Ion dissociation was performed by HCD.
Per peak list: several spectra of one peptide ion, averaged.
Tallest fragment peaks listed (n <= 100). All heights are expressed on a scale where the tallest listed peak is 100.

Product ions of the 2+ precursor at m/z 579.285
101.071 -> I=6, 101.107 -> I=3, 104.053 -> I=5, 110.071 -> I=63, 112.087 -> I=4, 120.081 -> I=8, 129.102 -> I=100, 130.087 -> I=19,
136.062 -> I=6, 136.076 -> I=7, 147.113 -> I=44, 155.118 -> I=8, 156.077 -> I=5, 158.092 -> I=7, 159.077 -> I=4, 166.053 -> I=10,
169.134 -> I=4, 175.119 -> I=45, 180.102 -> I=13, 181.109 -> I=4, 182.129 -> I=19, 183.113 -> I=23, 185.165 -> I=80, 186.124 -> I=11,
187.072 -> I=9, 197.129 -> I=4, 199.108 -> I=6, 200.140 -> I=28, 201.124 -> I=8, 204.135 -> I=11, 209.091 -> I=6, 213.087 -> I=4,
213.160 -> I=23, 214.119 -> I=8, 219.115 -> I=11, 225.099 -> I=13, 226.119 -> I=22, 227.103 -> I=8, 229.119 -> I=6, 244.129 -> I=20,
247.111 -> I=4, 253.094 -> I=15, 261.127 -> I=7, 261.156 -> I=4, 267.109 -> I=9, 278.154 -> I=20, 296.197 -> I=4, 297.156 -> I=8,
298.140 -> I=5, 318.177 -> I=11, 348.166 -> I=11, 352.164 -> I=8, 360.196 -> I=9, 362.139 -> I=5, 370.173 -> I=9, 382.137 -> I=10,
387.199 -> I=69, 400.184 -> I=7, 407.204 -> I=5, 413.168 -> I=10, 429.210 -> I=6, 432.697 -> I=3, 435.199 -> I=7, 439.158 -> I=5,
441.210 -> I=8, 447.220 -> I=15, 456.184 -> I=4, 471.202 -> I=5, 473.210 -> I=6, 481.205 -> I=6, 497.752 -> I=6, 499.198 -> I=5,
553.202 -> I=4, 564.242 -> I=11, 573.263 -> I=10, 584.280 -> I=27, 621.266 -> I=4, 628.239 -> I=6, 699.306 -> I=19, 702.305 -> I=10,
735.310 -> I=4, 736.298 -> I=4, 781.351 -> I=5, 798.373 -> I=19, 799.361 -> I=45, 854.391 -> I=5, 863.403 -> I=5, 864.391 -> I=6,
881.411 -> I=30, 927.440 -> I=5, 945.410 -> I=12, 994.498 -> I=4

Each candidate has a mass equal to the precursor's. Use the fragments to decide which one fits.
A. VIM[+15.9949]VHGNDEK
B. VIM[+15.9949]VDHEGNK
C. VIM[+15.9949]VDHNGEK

VIM[+15.9949]VDHEGNK, candidate B.

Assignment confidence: near certain, 99%
Interpreted peaks: [(101.107, "Imm-K"), (104.053, "Imm-M"), (110.071, "Imm-H"), (129.102, "y1-H2O"), (130.087, "y1-NH3"), (147.113, "y1"), (185.165, "a2"), (213.160, "b2"), (244.129, "y2-NH3"), (261.156, "y2"), (296.197, "b3-CH4SO"), (318.177, "y3"), (352.164, "int(VDH)"), (360.196, "b3"), (362.139, "int(M[+15.9949]VD)"), (382.137, "int(DHE)"), (429.210, "y4-H2O"), (439.158, "int(DHEG)"), (441.210, "y8-CH4SO^2"), (447.220, "y4"), (473.210, "y8^2"), (481.205, "int(VDHE)"), (499.198, "int(M[+15.9949]VDH)"), (584.280, "y5"), (699.306, "y6"), (781.351, "y7-NH3"), (798.373, "y7"), (881.411, "y8-CH4SO"), (945.410, "y8"), (994.498, "y9-CH4SO")]